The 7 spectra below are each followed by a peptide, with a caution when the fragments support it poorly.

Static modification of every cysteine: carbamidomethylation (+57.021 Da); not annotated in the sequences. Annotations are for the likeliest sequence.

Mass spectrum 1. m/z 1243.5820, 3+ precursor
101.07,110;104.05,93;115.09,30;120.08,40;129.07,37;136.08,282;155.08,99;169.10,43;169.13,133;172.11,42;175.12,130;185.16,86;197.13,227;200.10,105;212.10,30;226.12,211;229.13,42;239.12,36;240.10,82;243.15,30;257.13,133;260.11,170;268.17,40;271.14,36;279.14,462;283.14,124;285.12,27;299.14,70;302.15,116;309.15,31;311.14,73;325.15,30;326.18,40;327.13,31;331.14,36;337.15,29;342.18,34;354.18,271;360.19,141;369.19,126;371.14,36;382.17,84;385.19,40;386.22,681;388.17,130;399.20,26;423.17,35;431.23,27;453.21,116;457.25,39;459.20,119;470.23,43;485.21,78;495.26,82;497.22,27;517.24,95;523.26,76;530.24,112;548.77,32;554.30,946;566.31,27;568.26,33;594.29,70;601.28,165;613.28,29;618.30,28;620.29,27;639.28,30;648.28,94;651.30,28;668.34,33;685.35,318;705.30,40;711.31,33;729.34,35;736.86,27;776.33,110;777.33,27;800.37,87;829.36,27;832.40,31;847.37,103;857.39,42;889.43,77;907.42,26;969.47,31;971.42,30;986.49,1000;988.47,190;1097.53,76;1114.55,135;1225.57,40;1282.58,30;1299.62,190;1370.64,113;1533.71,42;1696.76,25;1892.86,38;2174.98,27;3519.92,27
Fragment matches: 175.12 is y1 +R, 386.22 is y4 +PGG, 457.25 is y5 +A, 229.13 is y5(2+), 554.30 is y6 +P, 685.35 is y7 +M, 832.40 is y8 +F, 889.43 is y9 +G, 986.49 is y10 +P, 1114.55 is y11 +Q, 1299.62 is y13 +GQ, 1370.64 is y14 +A, 1533.71 is y15 +Y, 1696.76 is y16 +Y, 260.11 is b2 +MQ, 388.17 is b3 +Q, 459.20 is b4 +A, 530.24 is b5 +A, 601.28 is b6 +A, 729.34 is b7 +Q, 800.37 is b8 +A, 857.39 is b9 +G, 369.19 is y4-NH3, 969.47 is y10-NH3, 1097.53 is y11-NH3, 1225.57 is y12-NH3, 1282.58 is y13-NH3, 371.14 is b3-NH3, 711.31 is b7-H2O, 971.42 is b10-NH3, 129.07 is internal-AG, 155.08 is internal-PG, 169.10 is internal-AP, 169.13 is internal-PV-CO, 172.11 is internal-QA-CO, 197.13 is internal-PV, 200.10 is internal-QA, 212.10 is internal-PGG, 226.12 is internal-PQ, 257.13 is internal-QQ, 268.17 is internal-APV, 271.14 is internal-QAA, 283.14 is internal-QPG, 299.14 is internal-YY-CO, 302.15 is internal-PGF, 327.13 is internal-YY, 331.14 is internal-MQA, 342.18 is internal-QAAA, 354.18 is internal-PQQ, 360.19 is internal-PVY, 399.20 is internal-QQAA, 423.17 is internal-QYM, 431.23 is internal-APVY, 517.24 is internal-PQQY, 523.26 is internal-PVYY, 594.29 is internal-PVYYA, 648.28 is internal-PQQYM, 101.07 is Imm-Q, 104.05 is Imm-M, 120.08 is Imm-F, 136.08 is Imm-Y
Best match: MQQAAAQAGMPQQYMQAPVYYAGQQPGFMPAPGGR with an M+2 precursor
Match probability: 90%
Share of listed intensity explained: 77%
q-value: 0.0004
Source protein: Polyadenylate-binding protein, cytoplasmic and nuclear (pabp-1, Q7S6N6)

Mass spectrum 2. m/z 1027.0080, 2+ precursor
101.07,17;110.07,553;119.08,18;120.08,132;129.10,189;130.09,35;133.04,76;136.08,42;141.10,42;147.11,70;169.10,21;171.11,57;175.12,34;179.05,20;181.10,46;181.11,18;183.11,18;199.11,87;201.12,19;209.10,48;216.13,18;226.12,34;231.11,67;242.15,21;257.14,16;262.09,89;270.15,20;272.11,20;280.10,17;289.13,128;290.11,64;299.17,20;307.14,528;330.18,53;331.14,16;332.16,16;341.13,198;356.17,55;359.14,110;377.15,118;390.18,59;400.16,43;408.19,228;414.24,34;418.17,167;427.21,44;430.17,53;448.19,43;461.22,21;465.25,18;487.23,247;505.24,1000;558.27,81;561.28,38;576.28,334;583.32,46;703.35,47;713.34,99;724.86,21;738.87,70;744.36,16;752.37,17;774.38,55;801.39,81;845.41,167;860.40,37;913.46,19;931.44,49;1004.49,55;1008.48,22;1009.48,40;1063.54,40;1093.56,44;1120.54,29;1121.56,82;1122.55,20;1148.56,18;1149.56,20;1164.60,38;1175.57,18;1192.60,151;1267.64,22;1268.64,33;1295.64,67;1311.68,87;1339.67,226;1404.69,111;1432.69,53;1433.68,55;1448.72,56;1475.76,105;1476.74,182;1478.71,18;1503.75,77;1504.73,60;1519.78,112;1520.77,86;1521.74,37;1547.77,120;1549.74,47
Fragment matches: 147.11 is y1 +K, 307.14 is y2 +C, 408.19 is y3 +T, 505.24 is y4 +P, 576.28 is y5 +A, 713.34 is y6 +H, 860.40 is y7 +F, 931.44 is y8 +A, 199.11 is b2 +TP, 427.21 is b4 +LD, 583.32 is b5 +R, 845.41 is b7 +FD, 1008.48 is b8 +Y, 1121.56 is b9 +L, 561.28 is b9(2+), 1192.60 is b10 +A, 1339.67 is b11 +F, 1476.74 is b12 +H, 738.87 is b12(2+), 1547.77 is b13 +A, 774.38 is b13(2+), 129.10 is y1-H2O, 130.09 is y1-NH3, 289.13 is y2-H2O, 290.11 is y2-NH3, 390.18 is y3-H2O, 487.23 is y4-H2O, 558.27 is y5-H2O, 181.10 is b2-H2O, 1175.57 is b10-NH3, 171.11 is a2, 1164.60 is a10, 1311.68 is a11, 141.10 is internal-AP-CO, 169.10 is internal-AP, 181.11 is internal-HA-CO, 209.10 is internal-HA, 262.09 is internal-TC, 270.15 is internal-APT, 341.13 is internal-PTC-H2O, 356.17 is internal-AFH, 359.14 is internal-PTC, 430.17 is internal-APTC, 110.07 is Imm-H, 120.08 is Imm-F, 133.04 is Imm-C(cam), 136.08 is Imm-Y, 1009.48 is b8 13C
Best match: TPLDRFDYLAFHAPTCK with an M+1 precursor
Match probability: 99%
Share of listed intensity explained: 73%
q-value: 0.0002
Source protein: Hydroxymethylglutaryl-CoA synthase (NCU03922, Q1K5Z3)

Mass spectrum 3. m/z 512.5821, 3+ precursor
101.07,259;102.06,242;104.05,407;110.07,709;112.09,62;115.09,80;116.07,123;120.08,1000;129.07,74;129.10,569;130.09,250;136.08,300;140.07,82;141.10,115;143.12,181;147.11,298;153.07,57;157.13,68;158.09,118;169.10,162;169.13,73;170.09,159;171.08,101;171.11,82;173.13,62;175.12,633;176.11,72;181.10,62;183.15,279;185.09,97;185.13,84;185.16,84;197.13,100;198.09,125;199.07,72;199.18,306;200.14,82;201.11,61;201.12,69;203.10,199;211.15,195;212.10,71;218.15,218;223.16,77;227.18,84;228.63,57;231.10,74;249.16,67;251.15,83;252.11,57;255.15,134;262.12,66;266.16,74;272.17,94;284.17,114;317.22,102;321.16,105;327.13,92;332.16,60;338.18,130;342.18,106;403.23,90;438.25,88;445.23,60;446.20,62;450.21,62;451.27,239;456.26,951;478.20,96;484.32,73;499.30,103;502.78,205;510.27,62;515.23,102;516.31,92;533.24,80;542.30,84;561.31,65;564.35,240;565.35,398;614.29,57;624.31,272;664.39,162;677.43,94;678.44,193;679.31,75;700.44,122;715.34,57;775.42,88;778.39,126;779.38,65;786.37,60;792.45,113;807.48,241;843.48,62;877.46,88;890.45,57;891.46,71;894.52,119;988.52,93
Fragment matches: 175.12 is y1 +R, 272.17 is y2 +P, 456.26 is y4 +PS, 228.63 is y4(2+), 169.10 is b2 +PA, 332.16 is b3 +Y, 446.20 is b4 +N, 533.24 is b5 +S, 779.38 is b7 +VF, 158.09 is y1-NH3, 255.15 is y2-NH3, 342.18 is y3-NH3, 438.25 is y4-H2O, 624.31 is y6-H2O, 515.23 is b5-H2O, 614.29 is b6-H2O, 141.10 is a2, 112.09 is Imm-R-NH3, 120.08 is Imm-F, 136.08 is Imm-Y
Best match: PAYNSVFNADPSPR with an M+1 precursor
Match probability: 98%
Share of listed intensity explained: 29%
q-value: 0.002
Source protein: Actin-related protein 2/3 complex subunit 3 (NCU09572, Q7S4M8)

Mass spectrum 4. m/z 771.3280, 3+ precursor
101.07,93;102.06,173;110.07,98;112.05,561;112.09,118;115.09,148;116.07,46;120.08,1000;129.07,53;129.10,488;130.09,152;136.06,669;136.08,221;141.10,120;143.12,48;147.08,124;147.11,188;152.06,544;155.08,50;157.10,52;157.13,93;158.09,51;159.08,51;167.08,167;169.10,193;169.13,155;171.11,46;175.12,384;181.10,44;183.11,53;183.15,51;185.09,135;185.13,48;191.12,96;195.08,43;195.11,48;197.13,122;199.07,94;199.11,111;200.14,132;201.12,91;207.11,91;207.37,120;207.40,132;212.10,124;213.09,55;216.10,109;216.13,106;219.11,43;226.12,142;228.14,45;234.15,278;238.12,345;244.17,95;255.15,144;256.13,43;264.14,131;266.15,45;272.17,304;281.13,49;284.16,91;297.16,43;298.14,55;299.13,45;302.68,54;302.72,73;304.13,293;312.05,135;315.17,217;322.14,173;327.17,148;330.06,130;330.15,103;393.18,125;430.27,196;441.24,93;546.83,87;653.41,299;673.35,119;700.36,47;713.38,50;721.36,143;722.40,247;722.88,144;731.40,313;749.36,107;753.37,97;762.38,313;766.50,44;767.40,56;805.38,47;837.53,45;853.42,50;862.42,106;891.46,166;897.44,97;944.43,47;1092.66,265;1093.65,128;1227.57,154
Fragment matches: 147.11 is y1 +K, 234.15 is y2 +S, 430.27 is y4 +PV, 673.35 is y6 +NE, 322.14 is b3 +SSF, 393.18 is b4 +A, 129.10 is y1-H2O, 130.09 is y1-NH3, 216.13 is y2-H2O, 304.13 is b3-H2O, 147.08 is a2, 102.06 is Imm-E, 112.09 is Imm-R-NH3, 120.08 is Imm-F
Best match: SSFAINTNPRSS(+79.97)T(+79.97)DNEPVSK with an M+1 precursor
Match probability: 25%
Runners-up: SSFAINTNPRS(+79.97)S(+79.97)TDNEPVSK with an M+1 precursor (25%); SSFAINTNPRS(+79.97)ST(+79.97)DNEPVSK with an M+1 precursor (20%); SSFAINT(+79.97)NPRSS(+79.97)TDNEPVSK with an M+1 precursor (5%); something unlisted (25%)
The fragments leave the site open.

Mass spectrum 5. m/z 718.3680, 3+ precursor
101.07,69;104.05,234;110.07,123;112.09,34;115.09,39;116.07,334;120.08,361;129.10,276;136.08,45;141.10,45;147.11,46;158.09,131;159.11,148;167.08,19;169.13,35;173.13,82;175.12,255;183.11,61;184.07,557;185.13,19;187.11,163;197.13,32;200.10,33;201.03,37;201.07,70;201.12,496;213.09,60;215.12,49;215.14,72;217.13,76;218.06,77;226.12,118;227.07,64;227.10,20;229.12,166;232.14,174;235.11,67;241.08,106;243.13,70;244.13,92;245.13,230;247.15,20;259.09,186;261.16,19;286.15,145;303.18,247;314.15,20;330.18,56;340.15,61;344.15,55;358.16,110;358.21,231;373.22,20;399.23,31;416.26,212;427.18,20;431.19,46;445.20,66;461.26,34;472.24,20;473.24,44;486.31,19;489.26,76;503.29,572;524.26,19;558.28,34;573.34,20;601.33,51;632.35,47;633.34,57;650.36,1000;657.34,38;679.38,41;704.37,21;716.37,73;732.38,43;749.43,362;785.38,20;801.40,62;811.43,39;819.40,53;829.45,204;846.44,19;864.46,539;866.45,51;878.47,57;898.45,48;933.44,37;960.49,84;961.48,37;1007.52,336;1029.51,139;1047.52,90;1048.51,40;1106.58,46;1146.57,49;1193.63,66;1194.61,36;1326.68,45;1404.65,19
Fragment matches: 175.12 is y1 +R, 232.14 is y2 +G, 303.18 is y3 +A, 416.26 is y4 +I, 503.29 is y5 +S, 650.36 is y6 +F, 749.43 is y7 +V, 864.46 is y8 +D, 1007.52 is y9 +E(+14.02), 1106.58 is y10 +V, 1193.63 is y11 +S, 229.12 is b2 +DL, 344.15 is b3 +D, 472.24 is b4 +K, 716.37 is b6 +PF, 829.45 is b7 +L, 960.49 is b8 +M, 1047.52 is b9 +S, 524.26 is b9(2+), 1146.57 is b10 +V, 1404.65 is b12 +E(+14.02)D, 961.48 is b17(2+), 158.09 is y1-NH3, 215.12 is y2-NH3, 286.15 is y3-NH3, 399.23 is y4-NH3, 632.35 is y6-H2O, 633.34 is y6-NH3, 846.44 is y8-H2O, 811.43 is b7-H2O, 1029.51 is b9-H2O, 201.12 is a2, 159.11 is internal-SV-CO, 185.13 is internal-IA, 187.11 is internal-SV, 215.14 is internal-VE(+14.02)-CO, 217.13 is internal-PF-CO, 235.11 is internal-FS, 241.08 is internal-E(+14.02)D-H2O, 243.13 is internal-VE(+14.02), 244.13 is internal-DK, 245.13 is internal-PF, 247.15 is internal-VF, 259.09 is internal-E(+14.02)D, 261.16 is internal-FL, 340.15 is internal-VE(+14.02)D-H2O, 358.16 is internal-VE(+14.02)D, 358.21 is internal-PFL, 373.22 is internal-KPF, 445.20 is internal-SVE(+14.02)D, 486.31 is internal-KPFL, 489.26 is internal-PFLM, 104.05 is Imm-M, 112.09 is Imm-R-NH3, 120.08 is Imm-F
Best match: DLDKPFLMSVE(+14.02)DVFSIAGR
Match probability: 85%
Runners-up: something unlisted (15%)
Share of listed intensity explained: 72%
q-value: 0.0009
Source protein: Elongation factor Tu (NCU03737, Q1K7X3)

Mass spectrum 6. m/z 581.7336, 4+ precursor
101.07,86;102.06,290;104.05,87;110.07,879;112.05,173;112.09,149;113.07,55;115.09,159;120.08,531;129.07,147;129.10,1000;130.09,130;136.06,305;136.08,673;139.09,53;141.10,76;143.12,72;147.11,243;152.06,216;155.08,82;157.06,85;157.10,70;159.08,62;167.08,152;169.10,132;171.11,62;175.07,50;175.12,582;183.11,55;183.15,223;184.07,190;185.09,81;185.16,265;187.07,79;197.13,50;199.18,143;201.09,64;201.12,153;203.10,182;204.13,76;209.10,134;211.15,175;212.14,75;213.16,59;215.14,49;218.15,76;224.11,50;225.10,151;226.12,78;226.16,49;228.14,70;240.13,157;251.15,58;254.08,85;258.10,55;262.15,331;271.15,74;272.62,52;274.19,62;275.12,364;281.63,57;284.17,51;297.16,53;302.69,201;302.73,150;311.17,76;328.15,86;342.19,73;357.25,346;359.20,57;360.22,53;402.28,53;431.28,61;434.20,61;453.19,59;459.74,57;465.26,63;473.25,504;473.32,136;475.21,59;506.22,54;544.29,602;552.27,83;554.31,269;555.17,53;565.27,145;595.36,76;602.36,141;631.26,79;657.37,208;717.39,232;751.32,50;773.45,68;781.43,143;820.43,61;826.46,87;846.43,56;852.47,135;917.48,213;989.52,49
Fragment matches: 175.12 is y1 +R, 274.19 is y2 +V, 402.28 is y3 +K, 473.32 is y4 +A, 602.36 is y5 +E, 717.39 is y6 +D, 359.20 is y6(2+), 846.43 is y7 +E, 917.48 is y8 +A, 552.27 is y10(2+) +GE, 275.12 is b2 +HH, 475.21 is b4 +AE, 328.15 is b3-H2O, 272.62 is b5-H3PO4(2+), 631.26 is b6-H3PO4, 102.06 is Imm-E, 110.07 is Imm-H, 112.09 is Imm-R-NH3
Best match: HHAES(+79.97)SSSSDDGEAEDEAKVR with an M+1 precursor
Match probability: 40%
Runners-up: HHAESSS(+79.97)SSDDGEAEDEAKVR with an M+1 precursor (15%); HHAESSSSS(+79.97)DDGEAEDEAKVR with an M+1 precursor (15%); HHAESSSS(+79.97)SDDGEAEDEAKVR with an M+1 precursor (15%); something unlisted (15%)
The fragments leave the site open.
Source protein: Thiamine thiazole synthase (NCU06110, Q1K6I4)

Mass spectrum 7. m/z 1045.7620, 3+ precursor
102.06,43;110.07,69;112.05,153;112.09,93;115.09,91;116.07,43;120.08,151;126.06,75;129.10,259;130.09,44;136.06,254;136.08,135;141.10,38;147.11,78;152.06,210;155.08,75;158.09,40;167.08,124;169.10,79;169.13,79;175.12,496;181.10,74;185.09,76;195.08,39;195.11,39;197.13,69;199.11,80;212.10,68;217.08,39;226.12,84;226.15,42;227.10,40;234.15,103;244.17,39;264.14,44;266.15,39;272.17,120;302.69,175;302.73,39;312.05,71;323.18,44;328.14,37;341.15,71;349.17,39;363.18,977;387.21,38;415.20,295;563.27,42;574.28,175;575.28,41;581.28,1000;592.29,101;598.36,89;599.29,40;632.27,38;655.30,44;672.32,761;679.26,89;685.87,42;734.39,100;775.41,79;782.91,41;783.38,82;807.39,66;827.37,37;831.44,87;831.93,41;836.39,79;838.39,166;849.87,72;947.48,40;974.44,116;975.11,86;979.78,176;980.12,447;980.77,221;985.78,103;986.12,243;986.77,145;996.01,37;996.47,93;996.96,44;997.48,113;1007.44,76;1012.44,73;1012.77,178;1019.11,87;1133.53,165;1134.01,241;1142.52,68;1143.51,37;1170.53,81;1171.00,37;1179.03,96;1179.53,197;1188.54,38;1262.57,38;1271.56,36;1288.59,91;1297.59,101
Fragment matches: 175.12 is y1 +R, 363.18 is y3 +GM, 672.32 is y6 +PPD, 632.27 is y12(2+), 415.20 is b5, 679.26 is b7 +PS(+79.97), 158.09 is y1-NH3, 838.39 is y8-H3PO4, 1179.03 is y23-H3PO4(2+), 581.28 is b7-H3PO4, 387.21 is a5, 1012.44 is precursor-H3PO4(3+), 112.09 is Imm-R-NH3, 136.08 is Imm-Y, 1179.53 is y23-H3PO4(2+) 13C
Best match: GGSGRPS(+79.97)PPNGYSAPYMNGGGRPS(+79.97)PPDGMR with an M+2 precursor
Match probability: 55%
Runners-up: something unlisted (45%)

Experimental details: This sample is of Neurospora crassa origin. The proteins were cleaved with trypsin. MS/MS acquired on Q Exactive.